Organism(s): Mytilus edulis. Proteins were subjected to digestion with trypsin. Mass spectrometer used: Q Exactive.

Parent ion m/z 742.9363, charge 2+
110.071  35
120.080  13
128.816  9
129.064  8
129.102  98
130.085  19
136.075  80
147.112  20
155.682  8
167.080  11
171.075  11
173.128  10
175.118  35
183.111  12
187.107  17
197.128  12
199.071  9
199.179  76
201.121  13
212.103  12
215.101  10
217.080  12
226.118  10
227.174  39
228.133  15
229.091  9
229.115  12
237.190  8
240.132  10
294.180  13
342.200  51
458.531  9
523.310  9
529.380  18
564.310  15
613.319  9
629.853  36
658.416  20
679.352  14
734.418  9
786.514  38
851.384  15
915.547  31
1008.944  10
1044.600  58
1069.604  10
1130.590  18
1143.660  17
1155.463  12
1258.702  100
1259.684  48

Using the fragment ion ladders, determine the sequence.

The 2+ precursor ion, m/z 742.9363, has neutral mass 1483.858 Da.

y-ion series, C-terminus onward, starting at 19.018 (water plus a proton):
y1 147.112: +128.094 = K
y ion 529.380: +382.268 = residues left unassigned
y ion 658.416: +129.036 = E
y ion 786.514: +128.098 = K
y ion 915.547: +129.033 = E
y ion 1044.600: +129.053 = E
y ion 1143.660: +99.060 = V
y ion 1258.702: +115.042 = D
Last y ion to whole peptide (MH+): 226.16 = maybe L/I + L/I

From the N-terminus, the b series, with one proton (1.007) as its origin:
b2 227.174: +226.167 = maybe L/I + L/I
b3 342.200: +115.026 = D

From these steps alone: [gap 226.167]DVEEKE[gap 382.268]K.

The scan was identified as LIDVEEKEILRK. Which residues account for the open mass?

226.167: LI, 226.168 by calculation
382.268: ILR, 382.269 by calculation
The whole peptide comes to 1483.861 Da, against 1483.858 measured.

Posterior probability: 99%
Identified fragments: [(1258.70, "y10"), (129.10, "y1-H2O"), (199.18, "a2"), (1044.60, "y8"), (342.20, "b3"), (227.17, "b2"), (786.51, "y6"), (629.85, "y10++"), (915.55, "y7"), (658.42, "y5"), (147.11, "y1"), (130.09, "y1-NH3"), (529.38, "y4"), (187.11, "int. DV-CO"), (1143.66, "y9"), (201.12, "int. ID-CO"), (229.12, "int. ID"), (215.10, "int. DV"), (734.42, "p-NH3++")]